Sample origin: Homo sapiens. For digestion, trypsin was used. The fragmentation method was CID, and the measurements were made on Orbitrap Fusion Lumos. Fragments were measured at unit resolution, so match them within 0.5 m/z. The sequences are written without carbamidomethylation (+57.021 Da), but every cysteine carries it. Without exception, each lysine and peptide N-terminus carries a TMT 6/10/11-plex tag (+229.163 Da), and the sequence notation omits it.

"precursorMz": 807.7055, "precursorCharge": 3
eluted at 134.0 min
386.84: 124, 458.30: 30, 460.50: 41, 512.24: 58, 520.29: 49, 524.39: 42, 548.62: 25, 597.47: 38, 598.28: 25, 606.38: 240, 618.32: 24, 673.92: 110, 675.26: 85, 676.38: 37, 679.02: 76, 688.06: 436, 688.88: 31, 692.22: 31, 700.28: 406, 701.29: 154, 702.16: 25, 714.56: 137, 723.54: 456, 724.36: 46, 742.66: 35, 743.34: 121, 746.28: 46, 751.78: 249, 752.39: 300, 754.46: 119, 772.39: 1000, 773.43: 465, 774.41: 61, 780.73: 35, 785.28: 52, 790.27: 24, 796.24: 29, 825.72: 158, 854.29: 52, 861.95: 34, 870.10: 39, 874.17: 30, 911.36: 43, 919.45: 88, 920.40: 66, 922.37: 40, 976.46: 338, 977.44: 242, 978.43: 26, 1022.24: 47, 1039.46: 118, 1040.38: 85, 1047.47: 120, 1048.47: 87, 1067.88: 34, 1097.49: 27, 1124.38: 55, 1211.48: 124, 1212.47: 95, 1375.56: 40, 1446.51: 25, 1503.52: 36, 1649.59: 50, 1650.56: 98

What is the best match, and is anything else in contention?
  CM[+15.9949]YPGGQGDYAGFPGCGLLR (confidence 99%)

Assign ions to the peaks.
y7^2 = 386.84 | y4 = 458.30 | y10^2 = 524.39 | y5 = 618.32 | y6 = 675.26 | y6+i = 676.38 | b10^2 = 688.06 | b3 = 700.28 | b3+i = 701.29 | b11-H2O^2 = 714.56 | b11^2 = 723.54 | b12^2 = 751.78 | y7-H2O = 754.46 | y7 = 772.39 | y7+i = 773.43 | b13^2 = 825.72 | b5 = 854.29 | b6 = 911.36 | y8 = 919.45 | y8+i = 920.40 | y9 = 976.46 | y9+i = 977.44 | b7 = 1039.46 | b7+i = 1040.38 | y10 = 1047.47 | y10+i = 1048.47 | b9 = 1211.48 | b9+i = 1212.47 | b13 = 1649.59